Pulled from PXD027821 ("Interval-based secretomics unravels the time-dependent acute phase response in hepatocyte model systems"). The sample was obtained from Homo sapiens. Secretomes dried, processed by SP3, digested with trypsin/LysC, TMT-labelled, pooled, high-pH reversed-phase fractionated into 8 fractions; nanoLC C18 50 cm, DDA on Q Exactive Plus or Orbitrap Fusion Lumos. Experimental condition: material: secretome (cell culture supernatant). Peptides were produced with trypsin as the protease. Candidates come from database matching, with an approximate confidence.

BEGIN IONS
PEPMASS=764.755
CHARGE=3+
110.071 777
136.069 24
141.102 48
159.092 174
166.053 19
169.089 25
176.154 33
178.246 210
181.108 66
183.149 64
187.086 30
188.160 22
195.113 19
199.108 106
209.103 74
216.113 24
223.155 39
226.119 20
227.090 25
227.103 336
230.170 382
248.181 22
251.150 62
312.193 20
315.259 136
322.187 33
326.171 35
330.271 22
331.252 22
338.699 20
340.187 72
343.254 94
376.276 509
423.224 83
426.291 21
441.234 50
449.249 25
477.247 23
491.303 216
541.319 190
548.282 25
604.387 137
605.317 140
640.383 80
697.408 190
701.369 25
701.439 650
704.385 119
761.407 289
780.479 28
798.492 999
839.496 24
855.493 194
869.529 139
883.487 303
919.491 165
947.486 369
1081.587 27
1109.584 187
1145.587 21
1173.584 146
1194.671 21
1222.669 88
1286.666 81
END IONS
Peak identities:
798.492 → y5
110.071 → imm H
701.439 → y4
376.276 → y1
230.170 → cleaved tag
947.486 → b6
227.103 → internal-PE
883.487 → b6-CH4SO
761.407 → b5
491.303 → y2
541.319 → b3-CH4SO
697.408 → b5-CH4SO
1109.584 → b8-CH4SO
159.092 → imm W
919.491 → a6
1173.584 → b8
605.317 → b3
869.529 → y6
604.387 → y3
315.259 → a1
704.385 → b4
199.108 → internal-PE-CO
343.254 → b1
1222.669 → b9-CH4SO
423.224 → internal-PPLD
1286.666 → b9
640.383 → b4-CH4SO
209.103 → internal-HA
340.187 → internal-PEL
181.108 → internal-HA-CO
251.150 → internal-LH
223.155 → internal-LH-CO
326.171 → internal-PLD
322.187 → internal-LHA
780.479 → y5-H2O
548.282 → internal-PELHA
477.247 → internal-PELH
1145.587 → a8
426.291 → b2-CH4SO
195.113 → internal-PP
Likeliest peptide: [TMT6plex]-IM[Oxidation]DVGWPELHAPPLDK[TMT6plex]
How sure: very high
PTMs: a TMT 6/10/11-plex tag on the N-terminus, oxidation on M2 and a TMT 6/10/11-plex tag on K16; Chemical formula: C100[13C]8H168N22[15N]2O28S; Theoretical neutral mass: 2291.2390 Da; Share of listed intensity explained: 88%; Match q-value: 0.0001; Order not shown by the fragments: M2-D3, P7-E8